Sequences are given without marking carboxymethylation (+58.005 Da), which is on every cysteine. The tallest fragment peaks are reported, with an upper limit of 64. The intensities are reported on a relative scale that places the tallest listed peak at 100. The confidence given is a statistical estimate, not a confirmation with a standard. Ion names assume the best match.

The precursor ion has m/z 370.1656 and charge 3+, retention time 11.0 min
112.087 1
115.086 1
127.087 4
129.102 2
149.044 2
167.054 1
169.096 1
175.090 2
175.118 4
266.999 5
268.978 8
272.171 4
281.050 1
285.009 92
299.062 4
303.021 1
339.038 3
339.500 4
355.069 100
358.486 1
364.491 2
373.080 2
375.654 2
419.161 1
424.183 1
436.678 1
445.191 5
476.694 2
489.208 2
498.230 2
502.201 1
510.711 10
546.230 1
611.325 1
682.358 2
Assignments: 175.118: y1 | 272.171: y2 | 375.654: y5++ | 419.161: b6++ | 445.191: y6-NH3++ | 510.711: y7-NH3++ | 175.090: a2 | 364.491: precursor-NH3+++ | 112.087: immonium R-NH3
Proposed peptide: AMRCCRPR, 0.90
PTMs: only the fixed ones
Calculated monoisotopic mass: 1107.4736 Da
Precursor mass error: +1.2 ppm
Matched intensity: 11%
Bonds covered: 3 of 7
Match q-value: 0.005
Protein's organism: Homo sapiens
Observed mass: 1107.475 Da
Stretches of unproven order: A1-R3, C4-R6

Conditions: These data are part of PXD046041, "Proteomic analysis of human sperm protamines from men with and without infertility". Taxonomy: Homo sapiens. Recorded for this sample: material: sperm; extract: acid-extracted protamines, gel bands of protamine 1 and 2. Proteins were cut into peptides with trypsin. The spectra were recorded on Orbitrap Fusion Lumos.